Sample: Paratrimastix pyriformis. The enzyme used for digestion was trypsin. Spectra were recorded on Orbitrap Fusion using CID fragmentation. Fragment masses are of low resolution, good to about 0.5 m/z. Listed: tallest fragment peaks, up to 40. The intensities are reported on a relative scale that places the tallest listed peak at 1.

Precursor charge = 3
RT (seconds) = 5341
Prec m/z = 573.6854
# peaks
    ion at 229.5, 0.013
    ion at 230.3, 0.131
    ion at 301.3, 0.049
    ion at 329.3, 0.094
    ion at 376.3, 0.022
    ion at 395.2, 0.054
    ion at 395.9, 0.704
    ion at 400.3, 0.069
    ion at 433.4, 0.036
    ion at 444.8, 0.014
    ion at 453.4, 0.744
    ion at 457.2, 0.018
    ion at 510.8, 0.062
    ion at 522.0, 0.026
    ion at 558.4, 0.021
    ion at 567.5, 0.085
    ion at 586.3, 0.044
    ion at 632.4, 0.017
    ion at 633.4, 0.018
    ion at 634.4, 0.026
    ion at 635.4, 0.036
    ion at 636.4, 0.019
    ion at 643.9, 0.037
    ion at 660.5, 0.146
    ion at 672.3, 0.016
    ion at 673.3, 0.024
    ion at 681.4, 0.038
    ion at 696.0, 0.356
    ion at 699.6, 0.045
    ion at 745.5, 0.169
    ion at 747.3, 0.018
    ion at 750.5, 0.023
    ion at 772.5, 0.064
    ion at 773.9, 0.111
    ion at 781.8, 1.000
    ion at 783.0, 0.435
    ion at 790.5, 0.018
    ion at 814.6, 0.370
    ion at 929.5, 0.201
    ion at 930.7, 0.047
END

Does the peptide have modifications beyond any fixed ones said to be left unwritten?
Affirmative: a TMT 6/10/11-plex tag on the N-terminus, a TMT 6/10/11-plex tag on K7 and a TMT 6/10/11-plex tag on K9.

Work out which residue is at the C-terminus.
Lysine, K.

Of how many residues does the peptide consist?
9 residues long.

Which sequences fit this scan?
* [+229.1629]-VAWLDDK[+229.1629]GK[+229.1629] (almost certain)

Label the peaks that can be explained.
301.3: a1
329.3: b1
376.3: y1
395.9: y3^2
400.3: b2
433.4: y2
453.4: y4^2
510.8: y5^2
567.5: y6^2
586.3: b3
643.9: b7^2
660.5: y7^2
681.4: b4-H2O
696.0: y8^2
699.6: b4
772.5: y3-H2O
814.6: b5
929.5: b6

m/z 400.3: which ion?
That's b2 at m/z 400.3, in other words the first 2 residues (VA), charge 1+.

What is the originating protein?
Glutamate dehydrogenase (PAPYR_6291, A0ABQ8UHX7), residues 63 to 71 (not unique: other genes encoding it, 1).